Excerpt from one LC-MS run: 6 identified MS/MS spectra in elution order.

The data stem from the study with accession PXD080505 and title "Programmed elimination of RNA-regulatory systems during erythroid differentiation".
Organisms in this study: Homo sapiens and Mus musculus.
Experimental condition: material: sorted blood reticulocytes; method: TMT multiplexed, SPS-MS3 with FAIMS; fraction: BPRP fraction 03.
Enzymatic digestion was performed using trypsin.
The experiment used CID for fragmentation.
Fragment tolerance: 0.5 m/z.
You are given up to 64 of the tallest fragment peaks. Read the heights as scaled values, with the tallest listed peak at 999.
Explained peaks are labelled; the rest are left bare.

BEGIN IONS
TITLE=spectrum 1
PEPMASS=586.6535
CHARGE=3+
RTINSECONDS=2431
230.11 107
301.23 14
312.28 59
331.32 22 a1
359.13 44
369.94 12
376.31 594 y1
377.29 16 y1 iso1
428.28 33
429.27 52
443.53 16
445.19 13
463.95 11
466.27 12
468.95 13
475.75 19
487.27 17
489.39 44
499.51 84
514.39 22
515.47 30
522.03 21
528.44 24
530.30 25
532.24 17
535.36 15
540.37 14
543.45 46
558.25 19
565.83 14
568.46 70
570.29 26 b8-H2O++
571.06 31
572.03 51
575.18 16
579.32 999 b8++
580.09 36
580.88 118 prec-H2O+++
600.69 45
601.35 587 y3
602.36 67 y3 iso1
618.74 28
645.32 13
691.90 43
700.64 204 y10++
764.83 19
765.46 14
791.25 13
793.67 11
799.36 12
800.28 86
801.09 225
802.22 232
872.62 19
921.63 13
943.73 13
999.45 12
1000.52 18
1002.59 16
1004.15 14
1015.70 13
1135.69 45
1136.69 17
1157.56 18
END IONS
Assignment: [+229.1629]-EYATNLVDPQK[+229.1629], carrying a sodium ion in place of a proton (+21.982 Da) at an undetermined site (probable)
Taxon: Mus musculus

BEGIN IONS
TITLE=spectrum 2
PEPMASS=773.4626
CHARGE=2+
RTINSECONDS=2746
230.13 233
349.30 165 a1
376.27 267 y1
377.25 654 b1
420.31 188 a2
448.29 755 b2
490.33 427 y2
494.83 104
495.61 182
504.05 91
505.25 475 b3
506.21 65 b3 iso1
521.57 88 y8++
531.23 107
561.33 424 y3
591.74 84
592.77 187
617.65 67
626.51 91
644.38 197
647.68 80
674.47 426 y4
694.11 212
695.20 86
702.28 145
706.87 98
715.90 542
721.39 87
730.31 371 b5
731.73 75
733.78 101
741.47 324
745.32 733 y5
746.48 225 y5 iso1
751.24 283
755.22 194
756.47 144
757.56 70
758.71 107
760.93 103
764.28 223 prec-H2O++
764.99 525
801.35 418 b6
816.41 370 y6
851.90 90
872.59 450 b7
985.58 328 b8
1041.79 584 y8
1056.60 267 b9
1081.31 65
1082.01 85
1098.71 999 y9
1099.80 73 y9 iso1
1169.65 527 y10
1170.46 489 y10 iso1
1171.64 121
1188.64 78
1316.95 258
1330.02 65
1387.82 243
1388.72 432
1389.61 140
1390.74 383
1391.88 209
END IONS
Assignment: [+229.1629]-FAGPQAALANK[+229.1629] (secure)
Elemental formula: C65[13C]8H118N16[15N]2O18
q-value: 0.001
Taxon: Mus musculus

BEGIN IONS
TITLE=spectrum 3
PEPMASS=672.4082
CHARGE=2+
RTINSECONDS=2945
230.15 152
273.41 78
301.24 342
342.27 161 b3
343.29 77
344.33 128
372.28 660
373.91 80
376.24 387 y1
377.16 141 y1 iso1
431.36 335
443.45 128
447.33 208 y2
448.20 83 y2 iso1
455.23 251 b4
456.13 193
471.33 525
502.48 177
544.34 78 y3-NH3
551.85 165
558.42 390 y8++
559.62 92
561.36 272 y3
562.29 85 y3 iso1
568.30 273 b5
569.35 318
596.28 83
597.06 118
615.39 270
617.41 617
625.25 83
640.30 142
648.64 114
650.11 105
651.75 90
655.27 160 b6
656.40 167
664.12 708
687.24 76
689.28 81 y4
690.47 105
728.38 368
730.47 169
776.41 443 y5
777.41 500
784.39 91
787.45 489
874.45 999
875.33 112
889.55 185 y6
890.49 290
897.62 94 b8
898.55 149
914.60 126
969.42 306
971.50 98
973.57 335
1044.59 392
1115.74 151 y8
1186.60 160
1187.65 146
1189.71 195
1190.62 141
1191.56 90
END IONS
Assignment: DILLISQNAK[+229.1629] (secure)
Elemental formula: C57[13C]4H107N14[15N]O18
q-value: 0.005

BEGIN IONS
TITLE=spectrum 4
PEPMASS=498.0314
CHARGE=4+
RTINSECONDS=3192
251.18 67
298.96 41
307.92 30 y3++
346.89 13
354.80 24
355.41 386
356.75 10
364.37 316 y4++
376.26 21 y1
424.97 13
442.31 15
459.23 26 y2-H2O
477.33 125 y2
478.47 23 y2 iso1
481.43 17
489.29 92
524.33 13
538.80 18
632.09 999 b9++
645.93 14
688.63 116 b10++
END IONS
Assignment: [+229.1629]-VLQEDTLPDLHTK[+229.1629] with a sodium ion in place of a proton (+21.982 Da); the site is not settled (probable)
Taxon: Mus musculus

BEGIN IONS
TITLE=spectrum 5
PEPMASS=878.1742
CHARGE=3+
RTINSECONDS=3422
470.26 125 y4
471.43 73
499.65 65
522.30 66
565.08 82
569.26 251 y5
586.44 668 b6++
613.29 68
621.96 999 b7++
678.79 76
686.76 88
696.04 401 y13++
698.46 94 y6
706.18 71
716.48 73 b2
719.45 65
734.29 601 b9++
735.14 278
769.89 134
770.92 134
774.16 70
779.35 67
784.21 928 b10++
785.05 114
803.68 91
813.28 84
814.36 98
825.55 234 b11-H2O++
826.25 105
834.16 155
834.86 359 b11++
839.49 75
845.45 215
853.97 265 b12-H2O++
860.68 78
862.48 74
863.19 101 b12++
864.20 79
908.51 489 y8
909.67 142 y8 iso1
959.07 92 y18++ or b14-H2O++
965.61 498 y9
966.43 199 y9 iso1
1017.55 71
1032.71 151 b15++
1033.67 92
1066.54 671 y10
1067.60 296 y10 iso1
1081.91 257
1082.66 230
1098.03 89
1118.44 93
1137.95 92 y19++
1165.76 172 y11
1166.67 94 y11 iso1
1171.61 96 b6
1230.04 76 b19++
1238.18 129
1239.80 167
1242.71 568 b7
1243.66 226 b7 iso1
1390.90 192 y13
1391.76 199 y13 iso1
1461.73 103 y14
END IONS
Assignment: [+229.1629]-EK[+229.1629]PQTEAPQVTGPIEVPVVR (secure)
Elemental formula: C112[13C]8H200N28[15N]2O35
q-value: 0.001
Taxon: Mus musculus

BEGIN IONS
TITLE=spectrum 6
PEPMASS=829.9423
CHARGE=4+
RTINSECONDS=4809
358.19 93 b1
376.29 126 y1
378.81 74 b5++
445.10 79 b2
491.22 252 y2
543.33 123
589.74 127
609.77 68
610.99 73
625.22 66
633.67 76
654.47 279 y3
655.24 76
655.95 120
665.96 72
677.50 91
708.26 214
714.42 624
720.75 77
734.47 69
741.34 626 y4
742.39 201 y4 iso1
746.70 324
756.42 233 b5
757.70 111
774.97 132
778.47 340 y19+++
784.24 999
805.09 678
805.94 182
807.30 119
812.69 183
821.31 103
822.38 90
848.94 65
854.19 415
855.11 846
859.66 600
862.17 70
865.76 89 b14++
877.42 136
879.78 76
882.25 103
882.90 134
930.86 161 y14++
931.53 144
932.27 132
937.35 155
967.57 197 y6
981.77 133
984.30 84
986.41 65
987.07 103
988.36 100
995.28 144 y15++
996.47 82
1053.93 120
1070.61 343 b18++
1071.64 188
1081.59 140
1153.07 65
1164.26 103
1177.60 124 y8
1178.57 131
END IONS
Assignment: [+229.1629]-QSPVDIDTATAQHDPALQPLLISYDK[+229.1629] with a sodium ion in place of a proton (+21.982 Da) (unlocalised) (probable)